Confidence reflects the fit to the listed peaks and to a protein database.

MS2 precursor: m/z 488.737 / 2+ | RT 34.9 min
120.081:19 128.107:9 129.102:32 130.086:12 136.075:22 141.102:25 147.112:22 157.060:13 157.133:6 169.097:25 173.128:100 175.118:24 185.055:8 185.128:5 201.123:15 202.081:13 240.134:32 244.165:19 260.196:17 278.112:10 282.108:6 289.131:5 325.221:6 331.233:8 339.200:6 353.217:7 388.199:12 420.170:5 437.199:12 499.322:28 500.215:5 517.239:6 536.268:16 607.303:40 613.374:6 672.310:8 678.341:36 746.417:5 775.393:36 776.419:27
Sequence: SNPAAVMMR (prob. 99%)
Modifications: none; Chemical formula: C39H69N13O12S2; Bond coverage: 6 of 8; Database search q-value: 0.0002; Protein: ATPase family AAA domain-containing protein 5 (Atad5, Q4QY64); Organism: Mus musculus; Order not fixed by the main ion series: S1-N2
Matched peaks:
120.081 19 n/a
128.107 9 n/a
129.102 32 n/a
130.086 12 n/a
136.075 22 n/a
141.102 25 n/a
147.112 22 n/a
157.060 13 n/a
157.133 6 n/a
169.097 25 n/a
173.128 100 n/a
175.118 24 y1
185.055 8 b2-NH3
185.128 5 n/a
201.123 15 n/a
202.081 13 b2
240.134 32 internal PAA
244.165 19 n/a
260.196 17 n/a
278.112 10 n/a
282.108 6 b3-NH3
289.131 5 y2-NH3
325.221 6 n/a
331.233 8 n/a
339.200 6 internal PAAV
353.217 7 n/a
388.199 12 y7++
420.170 5 y3-NH3
437.199 12 y3
499.322 28 n/a
500.215 5 n/a
517.239 6 n/a
536.268 16 y4
607.303 40 y5
613.374 6 n/a
672.310 8 n/a
678.341 36 y6
746.417 5 n/a
775.393 36 y7
776.419 27 n/a

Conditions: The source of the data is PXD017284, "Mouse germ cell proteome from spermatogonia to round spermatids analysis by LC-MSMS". This sample is of Mus musculus origin. Sample details: material: male germ cells; fraction: fraction 4. Digested with trypsin. Mass spectrometer Q Exactive HF, fragmentation HCD.